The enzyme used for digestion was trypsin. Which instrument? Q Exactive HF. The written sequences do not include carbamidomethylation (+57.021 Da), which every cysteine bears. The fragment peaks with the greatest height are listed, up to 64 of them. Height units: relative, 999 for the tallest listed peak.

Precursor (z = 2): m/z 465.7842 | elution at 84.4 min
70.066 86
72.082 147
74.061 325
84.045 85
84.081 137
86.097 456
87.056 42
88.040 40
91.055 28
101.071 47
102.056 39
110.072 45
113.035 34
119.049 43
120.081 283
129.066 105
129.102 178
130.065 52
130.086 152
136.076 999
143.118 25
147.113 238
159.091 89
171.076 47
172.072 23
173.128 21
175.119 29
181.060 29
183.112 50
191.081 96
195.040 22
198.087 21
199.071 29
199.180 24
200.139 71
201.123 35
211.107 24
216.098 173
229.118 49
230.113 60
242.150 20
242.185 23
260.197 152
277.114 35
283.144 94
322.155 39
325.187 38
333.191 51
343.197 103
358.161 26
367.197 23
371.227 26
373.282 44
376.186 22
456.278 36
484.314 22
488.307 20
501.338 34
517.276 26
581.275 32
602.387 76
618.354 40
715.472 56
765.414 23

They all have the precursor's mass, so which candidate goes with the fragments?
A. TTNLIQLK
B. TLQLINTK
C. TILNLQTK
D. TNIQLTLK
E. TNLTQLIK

E, namely TNLTQLIK. Matching b and y ions: 3 for A, 3 for B, 1 for C, 5 for D and 7 for E.

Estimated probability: 99%
Fragment annotation: 74.06 -> a1; 84.05 -> imm. Q-NH3; 84.08 -> imm. K-NH3; 86.10 -> imm. L/I; 87.06 -> imm. N; 101.07 -> imm. Q; 129.10 -> y1-H2O; 130.09 -> y1-NH3; 147.11 -> y1; 198.09 -> b2-H2O; 199.07 -> b2-NH3; 216.10 -> b2; 242.19 -> y2-H2O; 260.20 -> y2; 325.19 -> internal LTQ-H2O; 343.20 -> internal LTQ; 373.28 -> y3; 456.28 -> internal LTQL; 484.31 -> y4-NH3; 501.34 -> y4; 602.39 -> y5; 715.47 -> y6